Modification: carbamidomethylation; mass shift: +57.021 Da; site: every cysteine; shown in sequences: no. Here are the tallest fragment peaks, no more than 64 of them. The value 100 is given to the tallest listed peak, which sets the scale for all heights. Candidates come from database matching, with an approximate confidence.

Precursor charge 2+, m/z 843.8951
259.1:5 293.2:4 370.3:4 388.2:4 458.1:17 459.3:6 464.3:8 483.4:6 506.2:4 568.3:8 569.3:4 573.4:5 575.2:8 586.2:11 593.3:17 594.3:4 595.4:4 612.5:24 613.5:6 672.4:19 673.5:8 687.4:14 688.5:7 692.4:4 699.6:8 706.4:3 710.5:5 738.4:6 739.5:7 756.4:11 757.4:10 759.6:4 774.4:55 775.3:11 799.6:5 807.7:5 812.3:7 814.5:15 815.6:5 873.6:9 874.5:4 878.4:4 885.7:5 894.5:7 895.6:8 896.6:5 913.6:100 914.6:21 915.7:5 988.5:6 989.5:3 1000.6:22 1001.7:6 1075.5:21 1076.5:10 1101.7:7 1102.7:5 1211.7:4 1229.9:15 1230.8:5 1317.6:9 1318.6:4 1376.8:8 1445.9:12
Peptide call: IQKLESDVSTQM[Oxidation]EY
Certainty: confident
Next best: none close
Monoisotopic mass: 1685.7818 Da; Error: -3.7 ppm; Intensity explained: 75%; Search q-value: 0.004; Neutral mass: 1685.776 Da
Peak annotations:
259.1 5 ?
293.2 4 y2-18
370.3 4 b3
388.2 4 ?
458.1 17 y3
459.3 6 y3 iso1
464.3 8 ?
483.4 6 b4
506.2 4 ?
568.3 8 y4-18
569.3 4 ?
573.4 5 ?
575.2 8 ?
586.2 11 y4
593.3 17 ?
594.3 4 ?
595.4 4 ?
612.5 24 b5
613.5 6 b5 iso1
672.4 19 ?
673.5 8 ?
687.4 14 y5
688.5 7 y5 iso1
692.4 4 ?
699.6 8 b6
706.4 3 ?
710.5 5 ?
738.4 6 ?
739.5 7 ?
756.4 11 y6-18
757.4 10 ?
759.6 4 ?
774.4 55 y6
775.3 11 y6 iso1
799.6 5 ?
807.7 5 ?
812.3 7 ?
814.5 15 b7
815.6 5 b7 iso1
873.6 9 y7
874.5 4 y7 iso1
878.4 4 ?
885.7 5 a8
894.5 7 ?
895.6 8 b8-18
896.6 5 ?
913.6 100 b8
914.6 21 b8 iso1
915.7 5 ?
988.5 6 y8
989.5 3 y8 iso1
1000.6 22 b9
1001.7 6 b9 iso1
1075.5 21 y9
1076.5 10 y9 iso1
1101.7 7 b10
1102.7 5 b10 iso1
1211.7 4 b11-18
1229.9 15 b11
1230.8 5 b11 iso1
1317.6 9 y11
1318.6 4 y11 iso1
1376.8 8 b12
1445.9 12 y12

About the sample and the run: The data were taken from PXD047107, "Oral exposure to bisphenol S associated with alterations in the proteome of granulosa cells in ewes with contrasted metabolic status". The sample was obtained from Ovis aries. Sample conditions: strain: Ile-de-France; material: granulosa cells from preovulatory follicles; fraction: gel band 2. The digesting enzyme was trypsin. Analysis was carried out on LTQ Orbitrap Velos. Fragments were measured at unit resolution, so match them within 0.5 m/z.